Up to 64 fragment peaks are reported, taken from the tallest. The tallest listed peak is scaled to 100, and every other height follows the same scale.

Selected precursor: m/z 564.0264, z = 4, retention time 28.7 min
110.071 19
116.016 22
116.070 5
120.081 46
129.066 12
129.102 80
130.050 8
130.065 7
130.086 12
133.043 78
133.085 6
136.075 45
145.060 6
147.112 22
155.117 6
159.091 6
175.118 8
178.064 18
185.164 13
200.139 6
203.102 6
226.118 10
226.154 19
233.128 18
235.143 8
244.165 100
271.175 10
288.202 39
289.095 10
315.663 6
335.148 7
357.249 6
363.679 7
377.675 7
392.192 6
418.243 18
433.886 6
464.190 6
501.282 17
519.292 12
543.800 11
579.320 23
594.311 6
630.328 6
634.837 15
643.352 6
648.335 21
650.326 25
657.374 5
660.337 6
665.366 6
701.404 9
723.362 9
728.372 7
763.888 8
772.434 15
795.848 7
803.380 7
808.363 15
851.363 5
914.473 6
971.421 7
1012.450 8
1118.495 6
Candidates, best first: {"KAAFTEC(cam)C(cam)QAADKAAC(cam)LLPK": 0.99}
PTMs: carbamidomethylation on C7, carbamidomethylation on C8 and carbamidomethylation on C16
Molecular formula: C95H157N27O30S3
Backbone bonds with an ion: 14 of 19
Protein match: Albumin (ALB, P02768)
Position in protein: 186-205
Observed mass: 2252.076 Da
Stretches of unproven order: K1-A2, A11-K13, A15-L17
Marked peaks: 244.165 y2, 129.102 y1-H2O, 133.043 immonium C(cam), 120.081 immonium F, 579.320 y11++, 147.112 y1, 648.335 b6, 226.154 y2-H2O, 418.243 b4, 501.282 b5-H2O, 808.363 b7, 772.434 y7, 634.837 y12-NH3++, 130.086 y1-NH3, 519.292 b5, 543.800 y10++, 289.095 internal-C(cam)Q, 271.175 b3, 701.404 y6, 723.362 y13++, 803.380 y14++, 643.352 y12++, 357.249 y3, 200.139 b2, 315.663 b6-H2O++, 630.328 b6-H2O

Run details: The sample is from Homo sapiens. Recorded for this sample: material: urine; clinical group: healthy; extract: protein fraction (ultrafiltration retentate, digested); fraction: fraction 7-9; method: LC-MS/MS, Q Exactive. Fragmentation method: HCD.